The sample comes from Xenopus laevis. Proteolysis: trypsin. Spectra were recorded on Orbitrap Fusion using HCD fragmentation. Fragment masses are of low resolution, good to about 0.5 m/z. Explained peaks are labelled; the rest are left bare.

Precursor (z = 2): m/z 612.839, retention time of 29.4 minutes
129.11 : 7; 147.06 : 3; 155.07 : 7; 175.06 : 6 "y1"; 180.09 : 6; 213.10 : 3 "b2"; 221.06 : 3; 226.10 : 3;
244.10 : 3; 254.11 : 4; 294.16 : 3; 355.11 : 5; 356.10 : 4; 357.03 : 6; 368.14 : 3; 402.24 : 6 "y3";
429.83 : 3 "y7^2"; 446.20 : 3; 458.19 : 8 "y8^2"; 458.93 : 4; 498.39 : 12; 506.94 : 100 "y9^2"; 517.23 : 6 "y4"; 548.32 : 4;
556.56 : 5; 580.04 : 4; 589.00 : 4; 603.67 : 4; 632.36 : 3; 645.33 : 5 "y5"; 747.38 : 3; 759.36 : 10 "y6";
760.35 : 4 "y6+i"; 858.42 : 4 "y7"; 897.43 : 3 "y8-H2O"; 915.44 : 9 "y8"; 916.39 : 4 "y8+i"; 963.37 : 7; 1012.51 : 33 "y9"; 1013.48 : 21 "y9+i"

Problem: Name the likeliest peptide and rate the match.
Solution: {"[+42.0106]-AVPGVNKDNIR": "very strong"}

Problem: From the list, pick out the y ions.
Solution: y1, y3, y4, y5, y6, y7, y8 and y9.

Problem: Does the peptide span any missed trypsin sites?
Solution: 1 missed, following K7.